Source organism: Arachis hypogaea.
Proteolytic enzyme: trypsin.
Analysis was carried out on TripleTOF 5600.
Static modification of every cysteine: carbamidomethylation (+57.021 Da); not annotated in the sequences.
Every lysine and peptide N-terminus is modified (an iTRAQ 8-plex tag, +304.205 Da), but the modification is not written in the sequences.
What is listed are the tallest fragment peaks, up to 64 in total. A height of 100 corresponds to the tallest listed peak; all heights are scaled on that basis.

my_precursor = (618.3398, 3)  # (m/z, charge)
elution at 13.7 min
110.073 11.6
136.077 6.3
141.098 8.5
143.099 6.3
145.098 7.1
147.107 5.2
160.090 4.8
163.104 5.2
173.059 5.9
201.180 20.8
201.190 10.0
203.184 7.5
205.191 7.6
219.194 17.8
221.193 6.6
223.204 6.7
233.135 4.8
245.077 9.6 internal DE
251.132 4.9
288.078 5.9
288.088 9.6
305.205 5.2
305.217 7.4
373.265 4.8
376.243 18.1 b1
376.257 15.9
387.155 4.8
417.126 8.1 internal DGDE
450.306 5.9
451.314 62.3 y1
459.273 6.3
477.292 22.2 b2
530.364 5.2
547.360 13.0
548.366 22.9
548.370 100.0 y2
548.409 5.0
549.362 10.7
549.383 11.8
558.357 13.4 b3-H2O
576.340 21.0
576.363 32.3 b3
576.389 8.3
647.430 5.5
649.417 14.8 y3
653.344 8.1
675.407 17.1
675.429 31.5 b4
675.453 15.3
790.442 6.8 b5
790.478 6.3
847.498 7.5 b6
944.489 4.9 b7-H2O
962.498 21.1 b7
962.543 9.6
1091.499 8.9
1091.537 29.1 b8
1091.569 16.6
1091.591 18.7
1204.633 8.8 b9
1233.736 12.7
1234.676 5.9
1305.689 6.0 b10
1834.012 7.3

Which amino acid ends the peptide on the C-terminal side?
Lysine, written K.

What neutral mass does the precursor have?
That works out to 1851.998 Da: (m/z − 1.00728) × 3.

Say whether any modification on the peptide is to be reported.
The answer is no.

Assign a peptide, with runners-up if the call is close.
1. ATVVDGDELTPK - 99%

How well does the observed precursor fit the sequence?
Expected m/z 618.3540; deviation -23.0 ppm.

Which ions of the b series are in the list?
b1, b2, b3, b4, b5, b6, b7, b8, b9 and b10.

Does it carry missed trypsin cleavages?
Count: 0.

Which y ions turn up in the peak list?
y1, y2 and y3.